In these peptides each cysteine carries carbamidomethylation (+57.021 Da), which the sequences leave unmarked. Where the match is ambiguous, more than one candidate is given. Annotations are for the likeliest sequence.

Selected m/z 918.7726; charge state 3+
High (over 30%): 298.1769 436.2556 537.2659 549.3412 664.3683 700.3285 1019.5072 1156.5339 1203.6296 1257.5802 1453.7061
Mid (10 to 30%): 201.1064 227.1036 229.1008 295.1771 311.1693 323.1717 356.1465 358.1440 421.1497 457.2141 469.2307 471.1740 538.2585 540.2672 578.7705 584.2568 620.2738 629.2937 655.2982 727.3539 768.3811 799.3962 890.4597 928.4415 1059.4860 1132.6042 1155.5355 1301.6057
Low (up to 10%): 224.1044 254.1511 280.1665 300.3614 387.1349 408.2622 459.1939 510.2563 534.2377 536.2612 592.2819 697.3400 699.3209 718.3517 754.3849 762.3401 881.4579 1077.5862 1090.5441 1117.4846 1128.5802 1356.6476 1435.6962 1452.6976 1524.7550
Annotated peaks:
* 311.1693 = y2
* 537.2659 = y4
* 700.3285 = y5
* 799.3962 = y6
* 928.4415 = y7
* 1059.4860 = y8
* 1156.5339 = y9
* 578.7705 = y9 2+
* 1257.5802 = y10
* 629.2937 = y10 2+
* 1356.6476 = y11
* 1453.7061 = y12
* 727.3539 = y12 2+
* 1524.7550 = y13
* 421.1497 = b4
* 534.2377 = b5
* 762.3401 = b7
* 1117.4846 = b10
* 1301.6057 = b12
* 1435.6962 = y12-H2O
* 718.3517 = y12-H2O 2+
* 224.1044 = b3-H3PO4
* 323.1717 = b4-H3PO4
* 436.2556 = b5-H3PO4
* 549.3412 = b6-H3PO4
* 664.3683 = b7-H3PO4
* 890.4597 = b9-H3PO4
* 1019.5072 = b10-H3PO4
* 1203.6296 = b12-H3PO4
* 201.1064 = int PM-CO
* 227.1036 = int PE
* 229.1008 = int PM
* 280.1665 = int PVT-H2O
* 298.1769 = int PVT
* 356.1465 = int PEE
* 358.1440 = int PME
* 387.1349 = int PEC
* 457.2141 = int PMEV
* 459.1939 = int TPME
* 469.2307 = int PEEL
* 471.1740 = int DPEE
* 540.2672 = int PEELA
* 620.2738 = int PMEVY
Leading candidate: GS(+79.97)PVLLDPEELAPVTPMEVYPECK(+4.03) (near certain)
PTMs: phosphorylation on S2 and a SILAC label on K24
Precursor mass error: +2.8 ppm
Bonds covered: 15 of 23
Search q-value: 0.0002

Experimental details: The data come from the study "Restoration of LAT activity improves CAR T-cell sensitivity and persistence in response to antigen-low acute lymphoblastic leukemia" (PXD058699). Sampled organism(s): Homo sapiens. Recorded for this sample: strain: Jurkat (CD22BBz CAR clone) co-incubated with NALM6; material: cells; time: 15 min co-incubation; extract: phosphopeptides (TiO2 and Fe-NTA enrichment); fraction: high pH fraction 11. Proteins were cut into peptides with trypsin. Spectra from Q Exactive HF-X, fragmentation method HCD.